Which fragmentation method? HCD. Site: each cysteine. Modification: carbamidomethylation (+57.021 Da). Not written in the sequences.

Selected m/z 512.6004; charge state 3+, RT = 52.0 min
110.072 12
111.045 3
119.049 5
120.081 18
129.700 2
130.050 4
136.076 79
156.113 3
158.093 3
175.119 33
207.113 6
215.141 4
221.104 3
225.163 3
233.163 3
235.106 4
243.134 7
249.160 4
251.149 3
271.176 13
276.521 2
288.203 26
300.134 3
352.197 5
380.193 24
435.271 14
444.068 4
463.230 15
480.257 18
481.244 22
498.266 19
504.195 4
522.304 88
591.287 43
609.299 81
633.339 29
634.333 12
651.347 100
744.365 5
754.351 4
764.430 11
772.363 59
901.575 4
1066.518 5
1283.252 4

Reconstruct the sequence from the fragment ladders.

The precursor m/z of 512.6004 at charge 3+ translates to a neutral mass of 1534.779 Da.

For the y series, read from the C-terminus and start from water plus a proton (19.018):
y1 175.119: +156.101 = R
y2 288.203: +113.084 = L/I
y3 435.271: +147.068 = F
y4 522.304: +87.033 = S
y5 651.347: +129.043 = E
y6 764.430: +113.083 = L/I
Gap from the last y ion to MH+: 771.36 = residues left unassigned

b-ion series, N-terminus onward, starting at 1.007 (a proton):
b1 130.050: +129.043 = a mass that would fit E
b2 243.134: +113.084 = L/I
b3 380.193: +137.059 = H
b4 481.244: +101.051 = T
b5 609.299: +128.055 = Q
b6 772.363: +163.064 = Y

Putting the steps together: <129.043>LHTQYLESFLR. This is not a full sequence. L stands for leucine or isoleucine, which have the same mass.

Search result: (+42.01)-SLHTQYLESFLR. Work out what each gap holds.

129.043 Da is (+42.01)-S, whose residues add up to 129.043.
Total: 1534.778 Da calculated, 1534.779 Da from the precursor.

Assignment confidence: 99%
Ions assigned: 110.07 Imm-H, 120.08 Imm-F, 130.05 b1, 136.08 Imm-Y, 158.09 y1-NH3, 175.12 y1, 207.11 internal-SF-CO, 215.14 a2, 235.11 internal-SF, 243.13 b2, 251.15 internal-LH, 271.18 y2-NH3, 288.20 y2, 352.20 a3, 380.19 b3, 435.27 y3, 463.23 b4-H2O, 480.26 internal-LHTQ, 481.24 b4, 522.30 y4, 591.29 b5-H2O, 609.30 b5, 633.34 y5-H2O, 651.35 y5, 744.37 a6, 754.35 b6-H2O, 764.43 y6, 772.36 b6